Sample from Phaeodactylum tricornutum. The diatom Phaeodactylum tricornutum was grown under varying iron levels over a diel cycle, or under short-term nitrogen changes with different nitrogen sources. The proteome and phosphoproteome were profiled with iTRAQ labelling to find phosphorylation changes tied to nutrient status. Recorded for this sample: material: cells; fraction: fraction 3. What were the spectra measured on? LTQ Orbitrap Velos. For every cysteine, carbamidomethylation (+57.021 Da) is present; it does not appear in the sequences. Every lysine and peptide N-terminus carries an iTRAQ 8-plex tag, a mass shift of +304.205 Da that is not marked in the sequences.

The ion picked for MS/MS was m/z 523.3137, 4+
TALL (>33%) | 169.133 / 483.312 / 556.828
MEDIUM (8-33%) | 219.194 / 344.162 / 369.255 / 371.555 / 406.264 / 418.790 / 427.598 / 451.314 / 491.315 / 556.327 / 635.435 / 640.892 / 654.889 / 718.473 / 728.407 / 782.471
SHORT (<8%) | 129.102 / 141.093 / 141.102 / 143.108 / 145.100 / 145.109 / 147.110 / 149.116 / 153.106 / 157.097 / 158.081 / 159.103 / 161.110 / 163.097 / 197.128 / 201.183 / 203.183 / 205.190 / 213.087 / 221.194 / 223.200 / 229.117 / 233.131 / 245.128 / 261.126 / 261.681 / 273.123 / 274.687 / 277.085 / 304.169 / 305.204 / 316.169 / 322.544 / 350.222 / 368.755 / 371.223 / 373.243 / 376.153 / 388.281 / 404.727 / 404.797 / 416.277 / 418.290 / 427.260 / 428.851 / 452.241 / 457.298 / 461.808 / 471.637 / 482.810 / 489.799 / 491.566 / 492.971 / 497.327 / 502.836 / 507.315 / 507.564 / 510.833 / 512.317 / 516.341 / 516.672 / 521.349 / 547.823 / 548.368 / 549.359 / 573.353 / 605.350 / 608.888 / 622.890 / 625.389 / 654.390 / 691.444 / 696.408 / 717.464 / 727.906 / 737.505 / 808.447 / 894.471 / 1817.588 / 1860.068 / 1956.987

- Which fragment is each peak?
  169.13 int PV-CO
197.13 int PV
229.12 int VE
233.13 int M(ox)I-CO
261.13 int M(ox)I
261.68 y2++
277.09 int EM(ox)
344.16 int M(ox)PV
369.26 b1++
376.15 int VEM(ox)
418.79 b2++
451.31 y1
483.31 b3++
489.80 y6++
507.32 prec-CH4SO++++
507.56 prec-CH4SO++++ 13C
547.82 b4-H2O++
556.83 b4++
605.35 b5++
635.44 y3
654.89 b6++
718.47 y4-CH4SO
728.41 b7++
737.51 b1
782.47 y4

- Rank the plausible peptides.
  KVEM(ox)PVM(ox)IAK
Conf.: near certain, 99%

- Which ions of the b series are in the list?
  b1, b2, b3, b4, b5, b6 and b7.